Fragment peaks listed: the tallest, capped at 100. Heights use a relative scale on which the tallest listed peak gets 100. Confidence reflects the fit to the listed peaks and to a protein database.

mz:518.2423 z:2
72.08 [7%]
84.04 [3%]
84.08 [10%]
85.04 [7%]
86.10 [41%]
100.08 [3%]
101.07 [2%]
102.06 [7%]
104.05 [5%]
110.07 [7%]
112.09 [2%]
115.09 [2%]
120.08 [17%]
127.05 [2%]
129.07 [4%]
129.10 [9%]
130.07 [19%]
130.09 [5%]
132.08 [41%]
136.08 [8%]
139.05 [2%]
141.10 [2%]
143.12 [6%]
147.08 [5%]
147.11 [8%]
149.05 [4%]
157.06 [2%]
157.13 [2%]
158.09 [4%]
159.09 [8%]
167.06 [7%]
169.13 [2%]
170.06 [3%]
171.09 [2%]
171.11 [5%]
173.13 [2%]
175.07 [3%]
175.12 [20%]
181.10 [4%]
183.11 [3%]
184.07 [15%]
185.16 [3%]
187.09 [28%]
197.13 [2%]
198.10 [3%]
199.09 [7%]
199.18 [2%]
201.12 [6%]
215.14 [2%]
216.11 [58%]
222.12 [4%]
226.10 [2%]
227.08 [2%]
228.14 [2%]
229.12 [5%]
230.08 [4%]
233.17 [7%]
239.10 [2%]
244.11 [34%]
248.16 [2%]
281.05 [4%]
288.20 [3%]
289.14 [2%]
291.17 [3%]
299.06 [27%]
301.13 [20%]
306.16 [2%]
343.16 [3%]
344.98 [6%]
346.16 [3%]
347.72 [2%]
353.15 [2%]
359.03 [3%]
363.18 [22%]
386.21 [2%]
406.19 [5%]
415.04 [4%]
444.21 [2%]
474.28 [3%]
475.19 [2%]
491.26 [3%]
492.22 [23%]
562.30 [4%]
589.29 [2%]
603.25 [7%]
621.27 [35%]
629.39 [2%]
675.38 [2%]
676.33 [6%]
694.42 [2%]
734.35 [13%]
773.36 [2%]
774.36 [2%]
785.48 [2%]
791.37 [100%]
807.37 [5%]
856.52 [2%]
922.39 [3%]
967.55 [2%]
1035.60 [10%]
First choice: LDMSDALDR (0.90)
PTMs: none
Theoretical neutral mass: 1034.4703 Da
From protein: Uncharacterized protein (SMACR_01967, A0A8S8ZPQ4)
Neutral mass: 1034.470 Da
Residues whose order the peaks leave open: D5-D8
Fragment matches: 86.10 = Imm-L/I, 175.12 = y1, 201.12 = a2, 676.33 = y6, 229.12 = b2, 807.37 = y7, 104.05 = Imm-M, 158.09 = y1-NH3, 922.39 = y8, 589.29 = y5, 112.09 = Imm-R-NH3
Probably mixed in: GWGLEEGMR, charge 2, m/z 517.74; its peaks: 244.11 = b2, 301.13 = b3, 306.16 = y2, 363.18 = y3, 492.22 = y4, 621.27 = y5, 734.35 = y6, 791.37 = y7

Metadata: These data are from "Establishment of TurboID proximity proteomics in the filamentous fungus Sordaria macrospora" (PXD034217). Taxon: Sordaria macrospora. Experimental condition: material: mycelium; medium: Sordaria Westergaard's medium with 50 nM biotin and 40 mg/L arginine; time: 4 days growth; treatment: biotin boost 10 µM, 30 min; extract: biotin affinity purification (Strep-Tactin). Digestion was done with trypsin. The instrument used was Q Exactive HF. These are deconvoluted peaks, so an ion of higher charge, the precursor included, can appear at its 1+ m/z.